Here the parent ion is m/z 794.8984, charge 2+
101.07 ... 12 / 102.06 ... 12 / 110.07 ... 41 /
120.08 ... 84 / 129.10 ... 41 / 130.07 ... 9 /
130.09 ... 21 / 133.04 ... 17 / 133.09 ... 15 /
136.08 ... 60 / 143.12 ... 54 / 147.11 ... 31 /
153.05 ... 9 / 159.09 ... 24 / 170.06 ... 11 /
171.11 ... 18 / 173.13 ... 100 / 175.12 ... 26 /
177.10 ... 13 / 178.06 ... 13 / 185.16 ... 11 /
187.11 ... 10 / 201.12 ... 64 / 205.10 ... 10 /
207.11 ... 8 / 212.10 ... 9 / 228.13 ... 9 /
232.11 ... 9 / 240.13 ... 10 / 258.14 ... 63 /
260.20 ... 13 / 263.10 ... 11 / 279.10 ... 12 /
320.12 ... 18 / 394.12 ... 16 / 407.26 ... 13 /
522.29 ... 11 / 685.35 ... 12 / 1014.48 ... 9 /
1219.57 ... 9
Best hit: SLGIGFDVDYDFLK
Reliability: near certain, 99%
PTMs: none
Elemental formula: C75H109N15O23
Matched intensity: 74%
Bond coverage: 8 of 13
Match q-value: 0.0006
Measured neutral mass: 1587.782 Da
Peptide ends: one end was not made by the enzyme
Fragment annotation:
a(2): 173.13
F immonium: 120.08
b(2): 201.12
b(3): 258.14
Y immonium: 136.08
internal LG-CO: 143.12
y(1)-H2O: 129.10
y(1): 147.11
y(1)-NH3: 130.09
internal LG: 171.11
internal GFD: 320.12
internal DYD: 394.12
internal GF-CO: 177.10
y(3): 407.26
y(2): 260.20
y(5): 685.35
internal DY: 279.10
y(4): 522.29
internal FD: 263.10
internal GF: 205.10
b(3)-H2O: 240.13
y(8): 1014.48
internal GIG: 228.13

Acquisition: Source organism: Rattus norvegicus. Experimental condition: method: nanoLC-MS/MS, data-dependent acquisition, label-free. The digest was prepared with trypsin.